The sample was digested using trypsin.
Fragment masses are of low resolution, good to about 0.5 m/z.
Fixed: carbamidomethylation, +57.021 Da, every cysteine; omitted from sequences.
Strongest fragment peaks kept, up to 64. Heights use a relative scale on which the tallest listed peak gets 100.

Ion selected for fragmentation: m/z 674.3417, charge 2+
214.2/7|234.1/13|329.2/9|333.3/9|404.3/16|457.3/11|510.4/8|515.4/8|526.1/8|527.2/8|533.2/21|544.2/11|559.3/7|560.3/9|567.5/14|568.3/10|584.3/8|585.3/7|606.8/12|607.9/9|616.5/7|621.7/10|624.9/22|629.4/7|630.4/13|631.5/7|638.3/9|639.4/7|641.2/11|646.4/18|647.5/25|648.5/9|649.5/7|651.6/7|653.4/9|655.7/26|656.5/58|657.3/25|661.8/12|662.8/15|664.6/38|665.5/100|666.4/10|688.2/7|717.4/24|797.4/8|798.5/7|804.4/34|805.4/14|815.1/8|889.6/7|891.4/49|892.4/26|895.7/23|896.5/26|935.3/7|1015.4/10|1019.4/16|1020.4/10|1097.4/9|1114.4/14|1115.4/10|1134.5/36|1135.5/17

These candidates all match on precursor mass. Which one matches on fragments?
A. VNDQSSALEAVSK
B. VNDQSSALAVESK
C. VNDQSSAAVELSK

A

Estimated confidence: 99%
Assignments: 665.5 precursor-H2O^2; 891.4 y9; 1134.5 y11; 804.4 y8; 892.4 y9 13C; 717.4 y7; 624.9 y12^2; 533.2 y5; 646.4 y6; 1135.5 y11 13C; 404.3 y4; 1019.4 y10; 1114.4 b11; 805.4 y8 13C; 234.1 y2; 544.2 b5; 457.3 b4; 1115.4 b11 13C; 1020.4 y10 13C; 1015.4 b10; 1097.4 b11-NH3; 329.2 b3; 333.3 y3; 510.4 y10^2; 527.2 b5-NH3; 526.1 b5-H2O; 797.4 b8-H2O; 214.2 b2; 629.4 y6-NH3